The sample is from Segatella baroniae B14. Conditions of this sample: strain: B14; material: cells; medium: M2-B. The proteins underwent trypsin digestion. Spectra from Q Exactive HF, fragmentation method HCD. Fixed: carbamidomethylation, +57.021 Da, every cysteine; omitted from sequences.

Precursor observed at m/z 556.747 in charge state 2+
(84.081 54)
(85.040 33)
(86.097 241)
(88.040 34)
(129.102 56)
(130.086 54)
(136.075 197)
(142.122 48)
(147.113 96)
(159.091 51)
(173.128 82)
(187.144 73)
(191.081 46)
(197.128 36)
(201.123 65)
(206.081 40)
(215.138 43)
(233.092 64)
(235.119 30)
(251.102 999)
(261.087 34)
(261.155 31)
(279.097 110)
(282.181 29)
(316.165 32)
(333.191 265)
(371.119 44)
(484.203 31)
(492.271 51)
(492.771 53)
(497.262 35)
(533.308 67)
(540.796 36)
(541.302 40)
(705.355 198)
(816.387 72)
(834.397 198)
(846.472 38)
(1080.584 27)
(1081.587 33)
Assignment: DYEGDSIWK (confidence 0.99)
Modified residues: none
Theoretical neutral mass: 1111.4822 Da
Share of listed intensity explained: 77%
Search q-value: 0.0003
Protein match: Putative lipoprotein (PBR_1964, D8DWD4)
Species: Segatella baroniae
Assignments:
84.081	immonium K-17
86.097	immonium L/I
88.040	a1
129.102	y1-18
130.086	y1-17
136.075	immonium Y
147.113	y1
159.091	immonium W
173.128	internal-SI-28
201.123	internal-SI
251.102	a2
261.087	b2-18
279.097	b2
316.165	y2-17
333.191	y2
533.308	y4
705.355	y6
816.387	y7-18
834.397	y7